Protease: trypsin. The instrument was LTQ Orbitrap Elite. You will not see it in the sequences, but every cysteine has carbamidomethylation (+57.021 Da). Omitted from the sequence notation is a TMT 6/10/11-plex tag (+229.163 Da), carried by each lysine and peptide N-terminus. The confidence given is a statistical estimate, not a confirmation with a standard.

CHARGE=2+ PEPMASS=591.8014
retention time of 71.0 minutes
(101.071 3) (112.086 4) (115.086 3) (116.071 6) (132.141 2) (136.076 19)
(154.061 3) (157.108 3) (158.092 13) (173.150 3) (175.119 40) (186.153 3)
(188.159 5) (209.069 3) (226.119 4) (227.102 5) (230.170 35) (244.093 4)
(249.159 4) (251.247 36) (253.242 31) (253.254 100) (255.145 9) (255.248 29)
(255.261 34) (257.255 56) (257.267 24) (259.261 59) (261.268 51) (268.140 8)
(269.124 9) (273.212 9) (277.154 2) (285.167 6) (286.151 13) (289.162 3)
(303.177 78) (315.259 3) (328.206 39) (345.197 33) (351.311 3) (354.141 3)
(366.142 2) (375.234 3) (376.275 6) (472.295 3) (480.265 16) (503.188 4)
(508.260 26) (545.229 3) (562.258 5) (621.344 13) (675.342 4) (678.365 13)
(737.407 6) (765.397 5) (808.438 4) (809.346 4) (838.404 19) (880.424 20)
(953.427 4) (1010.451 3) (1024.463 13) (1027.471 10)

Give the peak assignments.
303.177 y2; 175.119 y1; 230.170 intact tag; 345.197 b1; 508.260 b2; 880.424 b6; 838.404 y7; 136.076 Imm-Y; 480.265 a2; 678.365 b4; 158.092 y1-NH3; 286.151 y2-NH3; 621.344 b3; 285.167 y2-H2O; 737.407 a5; 765.397 b5; 562.258 y5; 112.086 Imm-R-NH3; 675.342 y6; 157.108 y1-H2O; 545.229 y5-NH3; 101.071 Imm-Q

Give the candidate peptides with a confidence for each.
DYLGSDQR
Estimated probability: 99%

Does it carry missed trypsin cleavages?
The peptide contains none.

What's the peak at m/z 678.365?
The ion b4 accounts for m/z 678.365: the first 4 residues (DYLG), charge 1+.